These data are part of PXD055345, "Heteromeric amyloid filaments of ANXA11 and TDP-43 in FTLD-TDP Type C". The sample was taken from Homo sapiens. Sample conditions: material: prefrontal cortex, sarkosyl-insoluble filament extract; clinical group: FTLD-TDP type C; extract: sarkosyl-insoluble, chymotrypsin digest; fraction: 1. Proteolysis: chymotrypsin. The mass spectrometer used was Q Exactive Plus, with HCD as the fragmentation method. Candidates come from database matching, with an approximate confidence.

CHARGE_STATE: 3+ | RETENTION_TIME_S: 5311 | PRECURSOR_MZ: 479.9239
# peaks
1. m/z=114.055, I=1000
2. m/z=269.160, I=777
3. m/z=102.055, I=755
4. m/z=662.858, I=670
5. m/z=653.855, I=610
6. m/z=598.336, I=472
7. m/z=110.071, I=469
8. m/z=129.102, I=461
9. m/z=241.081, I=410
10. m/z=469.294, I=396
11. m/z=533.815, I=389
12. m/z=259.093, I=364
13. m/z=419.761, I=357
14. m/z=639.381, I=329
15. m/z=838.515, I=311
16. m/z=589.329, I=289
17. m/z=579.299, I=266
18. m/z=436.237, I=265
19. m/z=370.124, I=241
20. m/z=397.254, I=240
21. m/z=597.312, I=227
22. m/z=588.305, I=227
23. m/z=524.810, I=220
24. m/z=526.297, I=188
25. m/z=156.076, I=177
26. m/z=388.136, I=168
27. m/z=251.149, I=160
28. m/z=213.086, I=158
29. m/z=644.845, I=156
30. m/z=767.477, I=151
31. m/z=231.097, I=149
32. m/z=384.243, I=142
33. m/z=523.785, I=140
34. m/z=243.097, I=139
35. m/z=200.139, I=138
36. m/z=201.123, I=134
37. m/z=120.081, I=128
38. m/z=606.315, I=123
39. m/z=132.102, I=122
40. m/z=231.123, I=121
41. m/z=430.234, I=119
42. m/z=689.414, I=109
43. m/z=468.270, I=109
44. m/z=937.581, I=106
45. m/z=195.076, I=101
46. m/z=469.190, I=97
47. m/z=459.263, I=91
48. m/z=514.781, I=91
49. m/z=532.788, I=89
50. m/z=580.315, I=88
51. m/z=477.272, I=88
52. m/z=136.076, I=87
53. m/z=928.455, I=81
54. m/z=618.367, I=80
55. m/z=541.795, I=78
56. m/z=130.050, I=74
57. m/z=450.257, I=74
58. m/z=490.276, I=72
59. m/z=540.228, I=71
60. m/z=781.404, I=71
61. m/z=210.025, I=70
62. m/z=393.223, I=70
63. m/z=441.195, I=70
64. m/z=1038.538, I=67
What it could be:
1. [+42.0106]-AEEEVAKLEKHL (0.99)
PTMs: acetylation on the N-terminus | Bond coverage: 11 of 11 | Protein's organism: Homo sapiens | Neutral mass: 1436.750 Da
Ions assigned: 132.102 [y1] | 269.160 [y2] | 397.254 [y3] | 526.297 [y4] | 639.381 [y5] | 767.477 [y6] | 384.243 [y6++] | 838.515 [y7] | 419.761 [y7++] | 937.581 [y8] | 469.294 [y8++] | 533.815 [y9++] | 598.336 [y10++] | 662.858 [y11++] | 114.055 [b1] | 243.097 [b2] | 251.149 [y2-H2O] | 524.810 [y9-H2O++] | 589.329 [y10-H2O++] | 653.855 [y11-H2O++] | 200.139 [internal AK] | 231.097 [internal EE-CO] | 241.081 [internal EE-H2O] | 259.093 [internal EE] | 370.124 [internal EEE-H2O] | 388.136 [internal EEE] | 102.055 [immonium E] | 110.071 [immonium H]